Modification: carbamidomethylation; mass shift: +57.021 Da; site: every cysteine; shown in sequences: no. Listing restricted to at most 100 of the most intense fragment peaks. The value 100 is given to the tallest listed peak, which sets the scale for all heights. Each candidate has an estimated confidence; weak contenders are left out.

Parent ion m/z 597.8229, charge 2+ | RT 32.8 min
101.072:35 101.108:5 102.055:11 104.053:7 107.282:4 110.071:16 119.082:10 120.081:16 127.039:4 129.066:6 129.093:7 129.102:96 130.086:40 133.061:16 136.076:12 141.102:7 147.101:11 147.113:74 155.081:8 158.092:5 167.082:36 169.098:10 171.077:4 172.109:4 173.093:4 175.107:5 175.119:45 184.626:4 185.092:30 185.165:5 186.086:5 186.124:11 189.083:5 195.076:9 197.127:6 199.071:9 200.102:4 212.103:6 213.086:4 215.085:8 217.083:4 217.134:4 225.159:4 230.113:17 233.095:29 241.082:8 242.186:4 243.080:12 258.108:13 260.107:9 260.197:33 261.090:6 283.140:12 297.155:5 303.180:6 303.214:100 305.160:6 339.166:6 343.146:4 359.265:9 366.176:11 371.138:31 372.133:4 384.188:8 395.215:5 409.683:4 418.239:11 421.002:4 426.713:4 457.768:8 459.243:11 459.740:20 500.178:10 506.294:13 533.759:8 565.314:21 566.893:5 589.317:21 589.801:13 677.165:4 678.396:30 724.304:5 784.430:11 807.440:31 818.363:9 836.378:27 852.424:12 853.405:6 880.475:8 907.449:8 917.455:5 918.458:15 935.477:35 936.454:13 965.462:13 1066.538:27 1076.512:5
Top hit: KGEGTFSEVLK - 99%
Modifications: none
Elemental formula: C53H87N13O18
Precursor mass error: +1.7 ppm
Share of listed intensity explained: 28%
Observed mass: 1193.631 Da
Residues the ladder does not order: G4-E8
Fragment annotation: 147.113 is y1, 260.197 is y2, 359.265 is y3, 880.475 is y8, 1066.538 is y10, 186.124 is b2, 836.378 is b8, 129.102 is y1-18, 130.086 is y1-17, 242.186 is y2-18, 169.098 is b2-17, 297.155 is b3-18, 818.363 is b8-18, 409.683 is b8-18^2, 101.108 is a1, 102.055 is imm. E, 120.081 is imm. F

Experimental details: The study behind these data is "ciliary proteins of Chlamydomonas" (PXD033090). This one is from Chlamydomonas reinhardtii. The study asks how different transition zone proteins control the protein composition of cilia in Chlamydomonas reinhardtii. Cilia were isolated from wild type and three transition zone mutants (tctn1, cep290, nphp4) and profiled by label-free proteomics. Proteolysis: trypsin. Run on Q Exactive HF, fragmented with HCD.